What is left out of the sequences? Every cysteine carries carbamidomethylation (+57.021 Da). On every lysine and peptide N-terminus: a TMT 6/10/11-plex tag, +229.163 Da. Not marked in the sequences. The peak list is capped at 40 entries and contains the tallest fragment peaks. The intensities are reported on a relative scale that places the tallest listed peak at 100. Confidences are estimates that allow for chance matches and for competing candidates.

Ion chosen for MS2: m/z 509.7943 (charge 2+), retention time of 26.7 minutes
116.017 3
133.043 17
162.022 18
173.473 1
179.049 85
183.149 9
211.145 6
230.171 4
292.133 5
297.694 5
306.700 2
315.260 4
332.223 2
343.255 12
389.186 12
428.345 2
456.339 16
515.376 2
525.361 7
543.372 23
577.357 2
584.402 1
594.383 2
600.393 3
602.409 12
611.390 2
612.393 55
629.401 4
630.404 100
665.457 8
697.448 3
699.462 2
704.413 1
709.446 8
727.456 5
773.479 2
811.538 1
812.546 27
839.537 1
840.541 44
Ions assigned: 179.049 = y_1 +C; 292.133 = y_2 +L; 389.186 = y_3 +P; 343.255 = b_1 +L; 456.339 = b_2 +L; 543.372 = b_3 +S; 630.404 = b_4 +S; 727.456 = b_5 +P; 840.541 = b_6 +L; 525.361 = b_3-H2O; 612.393 = b_4-H2O; 709.446 = b_5-H2O; 315.260 = a_1; 428.345 = a_2; 515.376 = a_3; 602.409 = a_4; 699.462 = a_5; 812.546 = a_6; 183.149 = int PL-CO; 211.145 = int PL; 133.043 = immonium C(cam); 230.171 = intact tag
ID: LLSSPLC
Confidence: 99%
Mass error: +0.9 ppm; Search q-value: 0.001; From protein: Allene oxide cyclase barrel-like domain-containing protein (CHLRE_01g045200v5, A8HMY6); Location: 169-175; Taxon: Chlamydomonas reinhardtii

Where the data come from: Organism: Chlamydomonas reinhardtii. Recorded for this sample: material: extracellular vesicles from culture medium. Protease for the digest: trypsin. Note that the data were acquired on Orbitrap Fusion with HCD fragmentation.